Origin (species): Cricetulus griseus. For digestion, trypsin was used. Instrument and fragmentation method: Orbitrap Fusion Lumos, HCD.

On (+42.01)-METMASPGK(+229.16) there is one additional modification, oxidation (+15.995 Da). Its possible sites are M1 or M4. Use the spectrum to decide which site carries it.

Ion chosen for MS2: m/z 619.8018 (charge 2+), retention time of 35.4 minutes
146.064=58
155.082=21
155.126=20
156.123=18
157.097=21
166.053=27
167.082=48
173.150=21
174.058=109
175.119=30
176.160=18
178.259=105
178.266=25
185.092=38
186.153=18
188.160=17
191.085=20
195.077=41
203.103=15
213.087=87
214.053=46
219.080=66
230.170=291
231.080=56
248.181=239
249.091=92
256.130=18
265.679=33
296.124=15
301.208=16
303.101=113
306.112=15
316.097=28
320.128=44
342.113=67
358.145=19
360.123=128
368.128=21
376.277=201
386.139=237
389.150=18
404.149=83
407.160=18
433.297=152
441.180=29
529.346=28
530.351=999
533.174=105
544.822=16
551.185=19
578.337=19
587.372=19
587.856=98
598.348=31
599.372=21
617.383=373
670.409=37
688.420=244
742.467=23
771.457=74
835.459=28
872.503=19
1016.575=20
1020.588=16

Checked against b1 at 174.058, b2 at 303.101 and b3 at 404.149: M4 fits, no fit for M1. Answer: M4 ((+42.01)-METM(+15.99)ASPGK(+229.16)).

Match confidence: 99%
Peak annotations:
146.064  a1
155.082  internal PG
157.097  internal SP-CO
167.082  internal SP-H2O
174.058  b1
185.092  internal SP
191.085  internal M(+15.99)A-CO
219.080  internal M(+15.99)A
230.170  tag ion
231.080  internal TM(+15.99)-H2O
249.091  internal TM(+15.99)
256.130  internal ASP
303.101  b2
306.112  internal M(+15.99)AS
320.128  internal TM(+15.99)A
376.277  y1
386.139  b3-H2O
404.149  b3
407.160  internal TM(+15.99)AS
433.297  y2
530.351  y3
533.174  b4-H2O
551.185  b4
599.372  y4-H2O
617.383  y4
670.409  y5-H2O
688.420  y5
771.457  y6-CH4SO
835.459  y6
872.503  y7-CH4SO